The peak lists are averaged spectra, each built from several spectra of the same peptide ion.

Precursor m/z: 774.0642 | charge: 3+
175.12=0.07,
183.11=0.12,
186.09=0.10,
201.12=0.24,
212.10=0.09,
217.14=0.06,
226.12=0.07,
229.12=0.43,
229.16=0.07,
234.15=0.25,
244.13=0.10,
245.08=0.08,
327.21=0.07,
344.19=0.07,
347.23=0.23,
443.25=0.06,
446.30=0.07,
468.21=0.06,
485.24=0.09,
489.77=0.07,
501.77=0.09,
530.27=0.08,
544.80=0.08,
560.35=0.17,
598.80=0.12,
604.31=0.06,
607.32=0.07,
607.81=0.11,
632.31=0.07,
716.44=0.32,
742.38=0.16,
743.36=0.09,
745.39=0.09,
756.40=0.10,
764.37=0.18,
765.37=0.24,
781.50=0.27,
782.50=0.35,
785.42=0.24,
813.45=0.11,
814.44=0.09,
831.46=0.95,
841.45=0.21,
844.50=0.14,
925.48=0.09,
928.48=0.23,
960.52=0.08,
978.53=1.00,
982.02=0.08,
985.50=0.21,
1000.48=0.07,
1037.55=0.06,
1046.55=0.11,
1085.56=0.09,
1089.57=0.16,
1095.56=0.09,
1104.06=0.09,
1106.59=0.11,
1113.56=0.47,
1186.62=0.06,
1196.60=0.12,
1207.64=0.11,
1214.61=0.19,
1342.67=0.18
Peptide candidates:
1) LDEIDRVSGQTQFN(deam)GVNVLSK, 99%
Elemental formula: C99H162N28O36 | Theoretical neutral mass: 2319.1707 Da | Intensity explained: 72% | Order taken from the database: D5-R6, G15-V16, S20-K21
What each peak is: internal GQ 186.09, a2+ 201.12, internal VSG-H2O 226.12, b2+ 229.12, y2+ 234.15, internal VSG 244.13, internal DE 245.08, internal NVL 327.21, y3+ 347.23, y4+ 446.30, y9++ 489.77, y10-H2O++ 544.80, y5+ 560.35, b11-H2O++ 598.80, b11++ 607.81, y7+ 716.44, b6+ 742.38, y8-H2O+ 813.45, y8-NH3+ 814.44, y8+ 831.46, b7+ 841.45, y17++ 925.48, b8+ 928.48, y9-H2O+ 960.52, y9+ 978.53, y18++ 982.02, b9+ 985.50, y19++ 1046.55, a10+ 1085.56, y10-NH3+ 1089.57, b10-H2O+ 1095.56, y20++ 1104.06, y10+ 1106.59, b10+ 1113.56, a11+ 1186.62, b11-H2O+ 1196.60, y11+ 1207.64, b11+ 1214.61, b12+ 1342.67

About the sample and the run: In terms of species, the sample is from Escherichia coli. Peptide fragmentation: HCD.